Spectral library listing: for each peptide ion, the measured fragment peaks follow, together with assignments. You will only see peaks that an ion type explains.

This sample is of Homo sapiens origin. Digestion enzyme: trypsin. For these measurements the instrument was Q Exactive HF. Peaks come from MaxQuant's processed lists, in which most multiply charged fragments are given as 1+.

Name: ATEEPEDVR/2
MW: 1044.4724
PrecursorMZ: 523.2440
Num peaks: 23
145.097 13 a2+
155.081 26 b2-H2O+
158.092 8 y1-NH3+
173.092 14 b2+
175.119 35 y1+
199.108 4 internal EP-CO
203.104 9 internal TE-CO
213.086 11 internal TE-H2O
227.103 6 internal EP
231.098 14 internal TE
241.082 9 internal EE-H2O
259.093 7 internal EE
274.187 86 y2+
284.125 15 b3-H2O+
302.134 4 b3+
342.131 13 internal PED
389.213 6 y3+
518.262 6 y4+
598.281 7 y5-NH3+
615.310 100 y5+
726.335 6 y6-H2O+
744.350 17 y6+
873.390 12 y7+
Confidence: 99%

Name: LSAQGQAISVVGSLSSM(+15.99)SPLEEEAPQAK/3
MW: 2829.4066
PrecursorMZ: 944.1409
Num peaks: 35
147.112 4 y1+
173.128 8 a2+
183.113 5 b2-H2O+
183.149 10 internal PL-CO
201.087 4 internal EA
201.123 8 b2+
211.144 6 internal PL
218.149 10 y2+
226.119 24 internal PQ
235.075 7 internal SM(+15.99)
244.130 4 internal VGS
254.148 5 b3-H2O+
257.123 8 internal AQG
297.155 9 internal APQ
314.144 6 internal QGQ
340.185 5 internal PLE
400.220 7 b4+
443.260 100 y4+
514.298 29 y5+
598.267 5 internal PLEEE
625.327 4 y6-H2O+
638.321 18 b7-H2O+
643.337 16 y6+
656.333 19 b7+
769.410 8 b8+
772.385 20 y7+
838.439 8 b9-H2O+
901.425 18 y8+
937.505 11 b10-H2O+
1014.506 8 y9+
1111.564 76 y10+
1180.598 13 y11-H2O+
1198.590 32 y11+
1455.686 5 y14-CH4SO+
1519.675 13 y14+
Confidence: 99%

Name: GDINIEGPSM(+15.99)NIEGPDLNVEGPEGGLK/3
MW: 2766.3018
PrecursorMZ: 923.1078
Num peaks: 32
147.112 10 y1+
155.082 6 internal GP
200.139 18 internal IN-CO
201.123 9 internal DI-CO
213.087 20 internal PD
228.134 37 internal IN
229.117 10 internal DI
270.108 15 internal GPD
286.140 15 b3+
341.217 6 internal INI
374.239 29 y4+
400.183 24 b4+
440.216 7 internal PDLN
485.273 9 y5-H2O+
496.237 16 b5-NH3+
513.268 18 b5+
559.252 6 internal PSM(+15.99)NI
600.336 36 y6+
624.296 6 b6-H2O+
625.280 5 b6-NH3+
642.311 6 b6+
657.355 100 y7+
681.313 7 b7-H2O+
682.309 7 b7-NH3+
768.387 26 y8-H2O+
786.400 88 y8+
885.464 39 y9+
999.508 60 y10+
1112.583 19 y11+
1364.674 5 y14-NH3+
1381.698 51 y14+
1492.719 7 y15-H2O+
Confidence: 99%